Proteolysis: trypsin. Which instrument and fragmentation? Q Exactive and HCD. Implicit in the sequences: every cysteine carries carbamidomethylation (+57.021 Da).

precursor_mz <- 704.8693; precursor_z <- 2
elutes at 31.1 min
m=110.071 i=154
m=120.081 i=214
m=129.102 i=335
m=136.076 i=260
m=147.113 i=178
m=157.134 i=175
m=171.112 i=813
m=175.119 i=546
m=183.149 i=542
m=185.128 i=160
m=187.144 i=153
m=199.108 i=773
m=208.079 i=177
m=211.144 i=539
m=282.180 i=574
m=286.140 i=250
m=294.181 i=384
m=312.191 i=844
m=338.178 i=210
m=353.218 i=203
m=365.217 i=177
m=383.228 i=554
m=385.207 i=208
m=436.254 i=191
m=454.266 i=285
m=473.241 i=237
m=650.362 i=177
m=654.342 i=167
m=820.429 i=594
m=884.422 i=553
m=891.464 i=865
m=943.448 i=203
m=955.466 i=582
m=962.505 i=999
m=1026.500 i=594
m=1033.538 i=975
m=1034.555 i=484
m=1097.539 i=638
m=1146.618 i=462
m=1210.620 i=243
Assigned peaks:
175.119 y1
338.178 y2
650.362 y5
884.422 y7
955.466 y8
1026.500 y9
1097.539 y10
1210.620 y11
654.342 y12^2
199.108 b2
312.191 b3
383.228 b4
454.266 b5
820.429 y7-CH4SO
891.464 y8-CH4SO
962.505 y9-CH4SO
1033.538 y10-CH4SO
1146.618 y11-CH4SO
294.181 b3-H2O
365.217 b4-H2O
436.254 b5-H2O
171.112 a2
157.134 internal LA-CO
183.149 internal PL-CO
185.128 internal LA
211.144 internal PL
282.180 internal PLA
353.218 internal PLAA
136.076 imm. Y
Peptide: TPLAAASM[+15.9949]AQIYR
Certainty: 0.99
Elemental formula: C61H101N17O19S; Theoretical neutral mass: 1407.7180 Da; Precursor mass error: +4.3 ppm; Explained intensity: 84%; Backbone bonds with an ion: 9 of 12; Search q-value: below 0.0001; Observed mass: 1407.724 Da; Stretches of unproven order: S7-M8, A9-I11